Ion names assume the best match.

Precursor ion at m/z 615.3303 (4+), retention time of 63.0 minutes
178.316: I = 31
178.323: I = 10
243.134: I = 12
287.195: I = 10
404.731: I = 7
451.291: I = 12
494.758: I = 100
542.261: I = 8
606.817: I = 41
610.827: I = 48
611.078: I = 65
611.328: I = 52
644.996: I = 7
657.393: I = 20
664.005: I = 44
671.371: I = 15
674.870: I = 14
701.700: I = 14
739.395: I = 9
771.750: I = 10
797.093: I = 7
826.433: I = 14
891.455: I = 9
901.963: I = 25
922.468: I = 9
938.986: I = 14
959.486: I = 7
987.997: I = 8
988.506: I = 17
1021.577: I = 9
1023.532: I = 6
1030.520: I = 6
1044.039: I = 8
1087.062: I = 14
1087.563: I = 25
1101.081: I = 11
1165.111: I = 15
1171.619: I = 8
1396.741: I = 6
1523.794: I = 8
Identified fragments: 644.996 y17^3; 664.005 y18^3 +G; 701.700 y19^3 +L; 739.395 y20^3 +L; 287.195 z2 +RK; 404.731 z7^2; 901.963 z15^2; 1044.039 z19^2; 771.750 z21^3 +LL; 243.134 b2 +EL; 657.393 c7; 1021.577 c10 +NIH; 1523.794 c14; 826.433 c15^2 +Q; 938.986 c17^2 +QP; 1087.062 c20^2 +APQ; 451.291 b4-18; 610.827 precursor-18^4; 611.078 precursor-17^4; 611.328 precursor-17^4+i; 1087.563 c20^2+i
Top candidate: ELLLGGGNIHC(cam)LTQQQPAPQRK [very high]
Calculated monoisotopic mass: 2457.2911 Da
Cleavages seen: 11 of 21
Order taken from the database: N8-H10, C11-Q14, Q16-P17, A18-Q20, R21-K22

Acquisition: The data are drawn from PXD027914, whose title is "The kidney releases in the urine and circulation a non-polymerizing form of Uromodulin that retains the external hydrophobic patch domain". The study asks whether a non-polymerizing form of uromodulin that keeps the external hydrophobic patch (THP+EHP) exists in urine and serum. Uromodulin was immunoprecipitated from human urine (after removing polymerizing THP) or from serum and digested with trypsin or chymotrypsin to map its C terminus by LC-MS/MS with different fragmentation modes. The sample: organism: Homo sapiens; method: Orbitrap Fusion Lumos, trypsin digest, EThcD. For digestion, trypsin was used. Dissociation method: EThcD.